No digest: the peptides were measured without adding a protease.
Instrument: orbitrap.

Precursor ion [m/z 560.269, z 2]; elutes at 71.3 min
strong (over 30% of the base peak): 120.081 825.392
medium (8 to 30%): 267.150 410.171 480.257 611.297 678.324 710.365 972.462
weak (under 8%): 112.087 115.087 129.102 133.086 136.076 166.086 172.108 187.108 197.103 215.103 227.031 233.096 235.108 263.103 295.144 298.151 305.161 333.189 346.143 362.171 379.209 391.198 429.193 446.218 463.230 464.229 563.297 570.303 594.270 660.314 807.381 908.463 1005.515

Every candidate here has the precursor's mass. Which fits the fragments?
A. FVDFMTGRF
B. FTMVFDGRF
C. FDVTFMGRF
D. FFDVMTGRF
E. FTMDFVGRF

Option D, FFDVMTGRF. Matching the b and y ions to the spectrum gives 6 for A, 3 for B, 5 for C, 9 for D and 3 for E.

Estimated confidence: near certain
Fragment assignments:
112.087,immonium R-17
120.081,immonium F
166.086,y1
187.108,DV-28 internal
215.103,DV internal
233.096,MT internal
235.108,FD-28 internal
263.103,FD internal
267.150,a2
295.144,b2
305.161,y2-17
346.143,DVM internal
362.171,FDV internal
379.209,y3
410.171,b3
446.218,MTGR internal
463.230,y4-17
480.257,y4
594.270,y5-17
611.297,y5
710.365,y6
807.381,y7-18
825.392,y7
972.462,y8